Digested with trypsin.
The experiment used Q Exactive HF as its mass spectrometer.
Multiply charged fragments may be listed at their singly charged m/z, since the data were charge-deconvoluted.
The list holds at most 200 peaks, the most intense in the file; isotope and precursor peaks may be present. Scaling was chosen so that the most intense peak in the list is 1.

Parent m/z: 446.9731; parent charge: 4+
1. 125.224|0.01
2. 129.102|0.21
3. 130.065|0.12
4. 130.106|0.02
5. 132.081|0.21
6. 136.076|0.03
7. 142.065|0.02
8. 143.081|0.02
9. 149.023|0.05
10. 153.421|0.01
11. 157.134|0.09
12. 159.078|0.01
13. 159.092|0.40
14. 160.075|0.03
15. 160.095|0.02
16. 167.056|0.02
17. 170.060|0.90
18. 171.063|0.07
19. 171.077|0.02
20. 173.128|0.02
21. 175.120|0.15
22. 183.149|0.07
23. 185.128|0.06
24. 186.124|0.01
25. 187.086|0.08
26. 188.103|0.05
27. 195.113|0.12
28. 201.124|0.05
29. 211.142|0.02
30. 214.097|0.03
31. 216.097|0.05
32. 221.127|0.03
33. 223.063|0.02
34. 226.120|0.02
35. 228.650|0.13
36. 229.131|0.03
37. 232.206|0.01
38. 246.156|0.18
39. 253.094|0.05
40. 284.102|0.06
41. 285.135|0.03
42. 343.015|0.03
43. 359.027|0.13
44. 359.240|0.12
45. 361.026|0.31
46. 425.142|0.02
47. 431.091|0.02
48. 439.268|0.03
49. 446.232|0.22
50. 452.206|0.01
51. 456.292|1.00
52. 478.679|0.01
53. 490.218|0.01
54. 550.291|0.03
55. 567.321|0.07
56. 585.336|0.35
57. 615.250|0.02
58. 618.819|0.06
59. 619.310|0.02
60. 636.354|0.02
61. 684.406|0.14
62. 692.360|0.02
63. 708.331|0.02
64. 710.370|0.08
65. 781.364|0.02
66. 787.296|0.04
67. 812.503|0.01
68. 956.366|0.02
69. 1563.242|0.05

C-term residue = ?
R, that is, arginine.

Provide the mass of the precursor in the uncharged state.
(m/z − 1.00728) × 4 = 1783.863 Da.

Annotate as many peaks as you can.
175.120	y1
246.156	y2
359.240	y3
456.292	y4
228.650	y4(2+)
585.336	y5
684.406	y6
812.503	y7
550.291	y10(2+)
618.819	y11(2+)
692.360	y12(2+)
229.131	y2-17
439.268	y4-17
567.321	y5-18
284.102	b2-17
956.366	b8-17
478.679	b8-17(2+)
157.134	IA-28 internal
183.149	PI-28 internal
185.128	IA internal
188.103	NT-28 internal
211.142	PI internal
216.097	NT internal
253.094	HD internal
285.135	FH internal
425.142	HDGD internal
159.092	Imm-W
160.095	Imm-W+i

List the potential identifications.
- WNTFHDGDKVEPIAR 99%

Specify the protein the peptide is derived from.
NADP-dependent oxidoreductase domain-containing protein (BJF96_g1088, A0A2J8CTC6), residues 82 to 96.

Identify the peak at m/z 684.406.
m/z: 684.406 | Ion: y6 | Description: the last 6 residues (VEPIAR), charge 1+